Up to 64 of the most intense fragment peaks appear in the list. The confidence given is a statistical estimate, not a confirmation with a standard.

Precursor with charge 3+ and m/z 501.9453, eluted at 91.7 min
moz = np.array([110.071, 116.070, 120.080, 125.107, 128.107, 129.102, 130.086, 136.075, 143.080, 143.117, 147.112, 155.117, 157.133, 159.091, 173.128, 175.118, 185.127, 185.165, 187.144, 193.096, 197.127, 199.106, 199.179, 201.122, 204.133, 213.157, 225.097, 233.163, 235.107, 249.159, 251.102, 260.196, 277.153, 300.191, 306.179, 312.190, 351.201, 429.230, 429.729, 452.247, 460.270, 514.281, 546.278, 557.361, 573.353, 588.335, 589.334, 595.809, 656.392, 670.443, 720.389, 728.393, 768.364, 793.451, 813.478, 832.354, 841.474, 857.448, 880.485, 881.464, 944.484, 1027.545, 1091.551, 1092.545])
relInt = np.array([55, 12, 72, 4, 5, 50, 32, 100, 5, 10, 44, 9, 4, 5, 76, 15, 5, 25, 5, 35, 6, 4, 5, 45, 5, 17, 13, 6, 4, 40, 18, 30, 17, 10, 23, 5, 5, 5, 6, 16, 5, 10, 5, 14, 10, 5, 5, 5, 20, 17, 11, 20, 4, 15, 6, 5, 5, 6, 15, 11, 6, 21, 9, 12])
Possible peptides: {"LSLVFSHM(ox)LAELK": "99%"}
Modified residues: oxidation on M8 | Elemental formula: C69H114N16O19S | Calculated mass: 1502.8167 Da | Bonds covered: 10 of 12 | Order taken from the database: L1-S2, A10-E11
Explained peaks: 147.112 = y1, 260.196 = y2, 460.270 = y4, 573.353 = y5, 720.389 = y6, 857.448 = y7, 429.230 = y7^2, 944.484 = y8, 1091.551 = y9, 546.278 = y9^2, 595.809 = y10^2, 201.122 = b2, 129.102 = y1-H2O, 130.086 = y1-NH3, 656.392 = y6-CH4SO, 793.451 = y7-CH4SO, 880.485 = y8-CH4SO, 1027.545 = y9-CH4SO, 514.281 = y9-CH4SO^2, 173.128 = a2, 300.191 = internal SLV, 110.071 = Imm-H, 120.080 = Imm-F
Probable co-eluting peptide: YLYITFGK (2+), giving 204.133 = y2, 277.153 = b2, 351.201 = y3, 452.247 = y4, 728.393 = y6, 841.474 = y7

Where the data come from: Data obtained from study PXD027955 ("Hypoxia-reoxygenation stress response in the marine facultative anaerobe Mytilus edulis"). The analysed material came from Mytilus edulis. Conditions of this sample: material: digestive gland mitochondria; extract: phosphoprotein enrichment; treatment: normoxic control. Proteins were digested with trypsin. Note that the instrument was Q Exactive.